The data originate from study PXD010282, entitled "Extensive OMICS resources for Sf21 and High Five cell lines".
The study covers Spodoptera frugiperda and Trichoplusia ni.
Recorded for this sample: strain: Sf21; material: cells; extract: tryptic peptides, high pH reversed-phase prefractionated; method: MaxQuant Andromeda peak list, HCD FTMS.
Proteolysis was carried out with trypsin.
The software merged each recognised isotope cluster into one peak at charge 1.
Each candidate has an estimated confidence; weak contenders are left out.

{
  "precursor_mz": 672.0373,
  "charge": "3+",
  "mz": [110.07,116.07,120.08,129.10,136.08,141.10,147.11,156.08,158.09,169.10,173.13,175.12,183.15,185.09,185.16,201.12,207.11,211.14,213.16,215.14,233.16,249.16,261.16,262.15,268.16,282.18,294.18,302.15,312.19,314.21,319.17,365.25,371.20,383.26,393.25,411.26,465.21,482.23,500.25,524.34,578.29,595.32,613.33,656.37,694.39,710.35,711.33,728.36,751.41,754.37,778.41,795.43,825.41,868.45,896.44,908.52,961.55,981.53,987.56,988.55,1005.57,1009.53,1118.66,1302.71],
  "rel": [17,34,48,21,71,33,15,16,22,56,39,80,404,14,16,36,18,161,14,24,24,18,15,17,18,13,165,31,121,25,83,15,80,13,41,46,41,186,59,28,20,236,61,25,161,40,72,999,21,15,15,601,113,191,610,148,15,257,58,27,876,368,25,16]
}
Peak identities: 728.36 b6, 1005.57 y9, 896.44 b8, 795.43 y7, 183.15 LP-CO internal, 1009.53 b9, 981.53 a9, 595.32 y5, 868.45 a8, 482.23 y4, 294.18 PIT-H2O internal, 211.14 LP internal, 694.39 y6, 908.52 y8, 312.19 PIT internal, 825.41 b7, 319.17 y3, 175.12 y1, 371.20 b3, 711.33 b6-NH3, 136.08 immonium Y, 613.33 b5, 500.25 b4, 987.56 y9-H2O, 169.10 PA internal, 120.08 b2-NH3²⁺, 411.26 PITV internal, 465.21 y4-NH3, 710.35 b6-H2O, 173.13 TV-CO internal, 201.12 TV internal, 141.10 PA-CO internal, 302.15 y3-NH3, 524.34 PITVL internal, 988.55 y9-NH3, 1118.66 y10, 314.21 ITV internal, 215.14 IT internal, 158.09 y1-NH3, 578.29 y5-NH3, 262.15 y2, 1302.71 b12-H2O, 185.16 VL-CO internal, 778.41 y7-NH3, 213.16 VL internal, 282.18 PAL internal
Putative peptide: RVDELDPALPITVLYGSR, probability 99%
Modifications: none
Calculated monoisotopic mass: 2013.0895 Da
Share of listed intensity explained: 95%
Bonds covered: 15 of 17
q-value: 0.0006